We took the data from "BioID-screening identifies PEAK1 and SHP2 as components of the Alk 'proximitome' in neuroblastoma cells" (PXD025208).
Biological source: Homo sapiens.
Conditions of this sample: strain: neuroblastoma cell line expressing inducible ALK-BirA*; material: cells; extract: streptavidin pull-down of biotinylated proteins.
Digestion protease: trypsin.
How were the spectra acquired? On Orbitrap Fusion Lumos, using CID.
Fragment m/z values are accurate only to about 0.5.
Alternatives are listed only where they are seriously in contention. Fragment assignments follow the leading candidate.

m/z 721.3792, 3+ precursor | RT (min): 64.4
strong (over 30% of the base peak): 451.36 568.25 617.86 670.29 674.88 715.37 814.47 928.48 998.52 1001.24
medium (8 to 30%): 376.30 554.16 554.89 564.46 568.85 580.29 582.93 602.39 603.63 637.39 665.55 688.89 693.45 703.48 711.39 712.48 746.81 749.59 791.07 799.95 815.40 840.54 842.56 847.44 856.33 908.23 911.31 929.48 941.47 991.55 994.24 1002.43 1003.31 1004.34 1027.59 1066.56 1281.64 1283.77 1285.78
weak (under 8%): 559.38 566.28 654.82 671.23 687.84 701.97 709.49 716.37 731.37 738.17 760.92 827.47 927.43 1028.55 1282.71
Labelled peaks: 451.36 [y1], 564.46 [y2], 665.55 [y3], 814.47 [y4], 928.48 [y5], 1027.59 [y6], 582.93 [y7^2], 703.48 [y10^2], 746.81 [y11^2], 670.29 [b3], 941.47 [b6], 998.52 [b7], 568.25 [b8^2], 617.86 [b9^2], 674.88 [b10^2], 749.59 [b11^2], 799.95 [b12^2], 856.33 [b13^2], 602.39 [y8-H2O^2], 559.38 [b8-H2O^2], 791.07 [b12-H2O^2], 715.37 [p-H2O^3], 671.23 [b3 isotope], 815.40 [y4 isotope], 929.48 [y5 isotope], 1028.55 [y6 isotope]
Likeliest peptide: [TMTpro]-YSN[Deamidated]SALGHVNC[Methylthio]TIK[TMTpro]
Confidence: 0.95
Formula: C81[13C]14H154N20[15N]4O28S2 | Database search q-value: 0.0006 | Measured neutral mass: 2161.116 Da